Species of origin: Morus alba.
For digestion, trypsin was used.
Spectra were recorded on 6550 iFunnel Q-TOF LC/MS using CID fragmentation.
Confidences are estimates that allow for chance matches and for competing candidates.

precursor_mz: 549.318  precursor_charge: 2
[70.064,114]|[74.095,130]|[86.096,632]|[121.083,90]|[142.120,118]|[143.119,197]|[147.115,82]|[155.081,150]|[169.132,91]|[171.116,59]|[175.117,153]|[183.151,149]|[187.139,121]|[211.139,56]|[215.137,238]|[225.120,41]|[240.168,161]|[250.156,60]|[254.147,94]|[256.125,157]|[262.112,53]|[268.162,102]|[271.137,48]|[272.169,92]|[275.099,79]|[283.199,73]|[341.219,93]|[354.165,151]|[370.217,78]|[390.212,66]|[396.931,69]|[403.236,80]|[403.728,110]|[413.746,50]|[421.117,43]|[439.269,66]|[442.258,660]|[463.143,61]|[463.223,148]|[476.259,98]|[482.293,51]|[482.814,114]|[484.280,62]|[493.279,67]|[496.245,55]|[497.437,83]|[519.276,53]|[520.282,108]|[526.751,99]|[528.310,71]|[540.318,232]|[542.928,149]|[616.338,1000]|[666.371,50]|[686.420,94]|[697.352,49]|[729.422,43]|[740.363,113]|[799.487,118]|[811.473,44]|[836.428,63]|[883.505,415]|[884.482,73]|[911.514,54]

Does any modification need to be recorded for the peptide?
Nope.

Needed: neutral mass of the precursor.
Mass (neutral) 1096.621 Da, computed as (m/z − 1.00728) × 2.

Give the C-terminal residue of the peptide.
Arginine, R.

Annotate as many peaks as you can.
{"y1 +R": 175.117, "y5": 519.276, "y6 +P": 616.338, "y7 +I": 729.422, "y8++ +P": 413.746, "y9 +G": 883.505, "y9++": 442.258, "b2 +LT": 215.137, "b5 +GPI": 482.293, "b7 +PS": 666.371, "b3-H2O": 254.147, "parent-H2O++": 540.318, "int GP": 155.081, "int GPI": 268.162, "immonium P": 70.064, "immonium L/I": 86.096}

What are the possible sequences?
* LTGPIPSSIGR (99%)